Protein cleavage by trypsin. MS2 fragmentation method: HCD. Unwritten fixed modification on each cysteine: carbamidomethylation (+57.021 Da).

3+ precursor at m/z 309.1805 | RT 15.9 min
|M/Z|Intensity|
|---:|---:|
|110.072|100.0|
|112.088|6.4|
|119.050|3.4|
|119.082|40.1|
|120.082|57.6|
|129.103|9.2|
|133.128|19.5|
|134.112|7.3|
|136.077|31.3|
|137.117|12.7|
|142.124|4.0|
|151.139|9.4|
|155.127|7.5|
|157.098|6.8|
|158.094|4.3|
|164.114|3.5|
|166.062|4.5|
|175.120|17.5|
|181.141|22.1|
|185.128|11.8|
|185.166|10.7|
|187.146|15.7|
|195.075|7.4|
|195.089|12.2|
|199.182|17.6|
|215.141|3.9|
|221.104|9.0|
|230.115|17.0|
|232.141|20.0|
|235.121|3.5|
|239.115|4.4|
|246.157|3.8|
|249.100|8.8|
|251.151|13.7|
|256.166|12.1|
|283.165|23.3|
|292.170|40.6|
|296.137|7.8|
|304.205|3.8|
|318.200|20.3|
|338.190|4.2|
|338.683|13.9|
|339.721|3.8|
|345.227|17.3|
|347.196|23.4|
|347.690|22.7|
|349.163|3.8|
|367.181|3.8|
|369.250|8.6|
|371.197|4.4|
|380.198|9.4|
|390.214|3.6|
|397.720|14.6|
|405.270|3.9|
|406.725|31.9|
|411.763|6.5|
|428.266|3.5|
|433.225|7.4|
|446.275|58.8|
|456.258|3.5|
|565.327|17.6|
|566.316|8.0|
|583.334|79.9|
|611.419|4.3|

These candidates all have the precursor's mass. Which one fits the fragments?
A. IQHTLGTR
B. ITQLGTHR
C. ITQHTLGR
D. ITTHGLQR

C, ITQHTLGR. Count of matched b and y ions: 3 for A, 5 for B, 8 for C and 3 for D.

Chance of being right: 0.99
Fragment assignments: y1 175.12, y2 232.14, y3 345.23, y4 446.28, y5 583.33, y5(2+) 292.17, y7(2+) 406.73, b2 215.14, y1-17 158.09, y4-18 428.27, y5-18 565.33, y5-18(2+) 283.17, y6-18(2+) 347.20, y6-17(2+) 347.69, y7-18(2+) 397.72, a2 187.15, internal-HT-18 221.10, internal-TQ 230.12, internal-HT 239.12, H immonium 110.07, R-17 immonium 112.09